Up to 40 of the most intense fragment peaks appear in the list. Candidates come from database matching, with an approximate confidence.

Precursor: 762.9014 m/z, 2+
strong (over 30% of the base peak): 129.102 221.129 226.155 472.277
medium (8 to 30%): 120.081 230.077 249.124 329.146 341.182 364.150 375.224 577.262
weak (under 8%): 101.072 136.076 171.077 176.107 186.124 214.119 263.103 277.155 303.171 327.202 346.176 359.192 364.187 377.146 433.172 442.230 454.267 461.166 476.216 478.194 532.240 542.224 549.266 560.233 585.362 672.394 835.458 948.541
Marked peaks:
  120.081 F immonium
  136.076 Y immonium
  186.124 internal-NV-CO
  214.119 internal-NV
  221.129 a2
  226.155 internal-PK
  230.077 internal-DN
  249.124 b2
  263.103 internal-FD
  277.155 internal-IY
  327.202 internal-NVI
  329.146 internal-DNV
  341.182 internal-PKD
  346.176 internal-IYS-H2O
  364.150 b3
  364.187 internal-IYS
  375.224 y3
  377.146 internal-FDN
  442.230 internal-DNVI
  454.267 y4-H2O
  461.166 b4-NH3
  472.277 y4
  476.216 internal-FDNV
  478.194 b4
  549.266 a5
  560.233 b5-NH3
  577.262 b5
  585.362 y5
  672.394 y6
  835.458 y7
  948.541 y8
Proposed peptides:
* TFDNVIYSIPKDL 99%
Molecular formula: C71H109N15O22; Monoisotopic mass: 1523.7872 Da; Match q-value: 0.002; Neutral mass: 1523.788 Da; Specificity: one end was not made by the enzyme; Stretches of unproven order: T1-F2, K11-L13

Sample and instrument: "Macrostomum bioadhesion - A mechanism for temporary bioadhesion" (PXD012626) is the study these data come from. Derived from Macrostomum lignano. Recorded for this sample: strain: DV1. The proteins were cleaved with trypsin. Acquisition: HCD on Q Exactive.